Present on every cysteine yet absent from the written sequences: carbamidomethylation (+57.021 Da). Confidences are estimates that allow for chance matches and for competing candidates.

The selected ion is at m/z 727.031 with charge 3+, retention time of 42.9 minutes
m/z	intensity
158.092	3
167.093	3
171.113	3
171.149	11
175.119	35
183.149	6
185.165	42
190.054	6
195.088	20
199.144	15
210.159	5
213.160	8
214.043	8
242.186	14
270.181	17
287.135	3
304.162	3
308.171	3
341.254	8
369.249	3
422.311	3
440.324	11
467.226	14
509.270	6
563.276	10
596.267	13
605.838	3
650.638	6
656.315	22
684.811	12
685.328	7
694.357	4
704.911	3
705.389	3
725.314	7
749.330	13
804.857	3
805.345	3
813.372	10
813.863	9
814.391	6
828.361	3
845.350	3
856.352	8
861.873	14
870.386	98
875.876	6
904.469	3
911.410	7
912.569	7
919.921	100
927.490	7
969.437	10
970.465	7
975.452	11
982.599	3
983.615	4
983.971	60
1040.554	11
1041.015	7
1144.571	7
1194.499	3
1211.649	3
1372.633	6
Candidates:
1) VLKVNQENERLMEEYER 99%
Formula: C92H151N27O32S
Theoretical neutral mass: 2178.0739 Da
Share of listed intensity explained: 71%
Cleavages seen: 14 of 16
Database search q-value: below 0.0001
Protein: F-actin cross-linking protein (DPMN_090261, A0A9D4KXE1)
Position in protein: 264-280
Order not fixed by the main ion series: V1-L2, N8-E9
Ion assignments:
158.092	3	y1-NH3
167.093	3	?
171.113	3	?
171.149	11	?
175.119	35	y1
183.149	6	?
185.165	42	a2
190.054	6	?
195.088	20	?
199.144	15	?
210.159	5	?
213.160	8	b2
214.043	8	?
242.186	14	internal LK
270.181	17	?
287.135	3	y2-NH3
304.162	3	y2
308.171	3	?
341.254	8	b3
369.249	3	?
422.311	3	b4-H2O
440.324	11	b4
467.226	14	y3
509.270	6	?
563.276	10	y8 2+
596.267	13	y4
605.838	3	b10 2+
650.638	6	?
656.315	22	y15 3+
684.811	12	y10 2+
685.328	7	?
694.357	4	?
704.911	3	?
705.389	3	?
725.314	7	y5
749.330	13	y11 2+
804.857	3	y12-NH3 2+
805.345	3	?
813.372	10	y12 2+
813.863	9	?
814.391	6	?
828.361	3	?
845.350	3	?
856.352	8	y6
861.873	14	y13-NH3 2+
870.386	98	y13 2+
875.876	6	?
904.469	3	?
911.410	7	y14-NH3 2+
912.569	7	?
919.921	100	y14 2+
927.490	7	?
969.437	10	y7
970.465	7	?
975.452	11	y15-NH3 2+
982.599	3	?
983.615	4	?
983.971	60	y15 2+
1040.554	11	?
1041.015	7	?
1144.571	7	?
1194.499	3	?
1211.649	3	?
1372.633	6	?

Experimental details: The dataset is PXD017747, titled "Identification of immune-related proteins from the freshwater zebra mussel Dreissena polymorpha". The material is from Dreissena polymorpha. The peptides result from digestion with trypsin. Run on Q Exactive HF.